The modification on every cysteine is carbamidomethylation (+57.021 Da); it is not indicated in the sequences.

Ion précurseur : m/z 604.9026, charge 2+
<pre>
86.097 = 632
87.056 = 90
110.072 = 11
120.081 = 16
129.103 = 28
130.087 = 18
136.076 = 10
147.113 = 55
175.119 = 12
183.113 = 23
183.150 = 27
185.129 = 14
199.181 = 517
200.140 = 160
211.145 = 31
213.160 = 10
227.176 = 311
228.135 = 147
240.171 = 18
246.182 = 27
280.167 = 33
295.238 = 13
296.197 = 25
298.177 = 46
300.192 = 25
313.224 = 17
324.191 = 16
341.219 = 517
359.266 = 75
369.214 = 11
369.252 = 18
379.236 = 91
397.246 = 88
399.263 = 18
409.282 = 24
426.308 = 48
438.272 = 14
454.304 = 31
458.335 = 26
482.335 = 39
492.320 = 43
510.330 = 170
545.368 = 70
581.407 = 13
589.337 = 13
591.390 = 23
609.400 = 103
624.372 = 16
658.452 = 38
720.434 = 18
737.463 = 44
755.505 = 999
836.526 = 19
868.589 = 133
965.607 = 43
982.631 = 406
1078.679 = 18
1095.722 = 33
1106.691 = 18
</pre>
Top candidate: LLNLPLSVLVK
Confidence: 0.99
Precursor error: +0.2 ppm
Source protein: Glycerol-3-phosphate acyltransferase (plsB, A0ABD0BX71)
Residues: 11-21
Organism: Enterobacter cloacae
Neutral mass: 1207.791 Da
Order not fixed by the main ion series: none
Fragment assignments:
147.11 y1
246.18 y2
359.27 y3
458.34 y4
545.37 y5
658.45 y6
755.51 y7
868.59 y8
982.63 y9
1095.72 y10
227.18 b2
341.22 b3
454.30 b4
129.10 y1-18
130.09 y1-17
369.25 y7-18^2
965.61 y9-17
324.19 b3-17
199.18 a2
313.22 a3
426.31 a4
183.15 int(LP-28)
200.14 int(LN-28)
211.15 int(LP)
213.16 int(VL)
228.14 int(LN)
280.17 int(PLS-18)
298.18 int(PLS)
300.19 int(LSV)
397.25 int(PLSV)
399.26 int(SVLV)
438.27 int(LNLP)
510.33 int(PLSVL)
609.40 int(PLSVLV)
86.10 imm L/I
87.06 imm N

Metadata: The sample was prepared from Enterobacter cloacae. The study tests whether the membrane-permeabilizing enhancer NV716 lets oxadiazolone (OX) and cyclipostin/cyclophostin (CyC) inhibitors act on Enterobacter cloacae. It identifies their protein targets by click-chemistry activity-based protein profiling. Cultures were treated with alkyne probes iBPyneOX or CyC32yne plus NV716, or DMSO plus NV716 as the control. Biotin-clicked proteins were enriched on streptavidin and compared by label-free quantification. Enzymatic digestion was performed using trypsin. MS instrument: Q Exactive Plus. These are deconvoluted peaks, so an ion of higher charge, the precursor included, can appear at its 1+ m/z.